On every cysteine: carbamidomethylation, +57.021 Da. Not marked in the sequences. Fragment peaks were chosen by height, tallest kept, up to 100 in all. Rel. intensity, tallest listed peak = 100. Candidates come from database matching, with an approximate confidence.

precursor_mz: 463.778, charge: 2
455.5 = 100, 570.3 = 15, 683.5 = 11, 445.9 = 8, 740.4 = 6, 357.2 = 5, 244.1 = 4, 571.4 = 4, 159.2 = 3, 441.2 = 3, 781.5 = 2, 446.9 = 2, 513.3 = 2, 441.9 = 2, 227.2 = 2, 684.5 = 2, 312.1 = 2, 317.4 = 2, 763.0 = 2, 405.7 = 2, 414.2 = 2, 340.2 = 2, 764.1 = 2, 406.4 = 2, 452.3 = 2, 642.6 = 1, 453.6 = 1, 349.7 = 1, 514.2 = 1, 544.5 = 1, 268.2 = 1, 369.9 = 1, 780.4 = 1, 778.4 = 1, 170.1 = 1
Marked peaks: 317.4 (y3) | 513.3 (y5) | 570.3 (y6) | 683.5 (y7) | 740.4 (y8) | 244.1 (b2) | 357.2 (b3) | 414.2 (b4) | 571.4 (y6 isotope) | 684.5 (y7 isotope)
Leading candidate: WGLGPVAVK (confident)
PTMs: none | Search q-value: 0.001 | Protein: Centromere/microtubule binding protein cbf5, putative (Tb10.100.0060, Q38CM1) | Residues: 360-368 | Organism: Trypanosoma brucei | Precursor neutral mass: 925.541 Da | Residues the ladder does not order: P5-V6, A7-K9

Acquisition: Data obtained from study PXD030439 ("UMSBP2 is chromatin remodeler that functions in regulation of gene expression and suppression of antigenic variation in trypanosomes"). Organism: Trypanosoma brucei. Sample conditions: material: cell lysate; treatment: affinity pull-down with TbUMSBP2 bait; extract: high-salt eluate, SDS-PAGE gel band, tryptic digest. Proteolysis: trypsin. Acquisition details: instrument LTQ Orbitrap, fragmentation CID. Fragment m/z values are accurate only to about 0.5.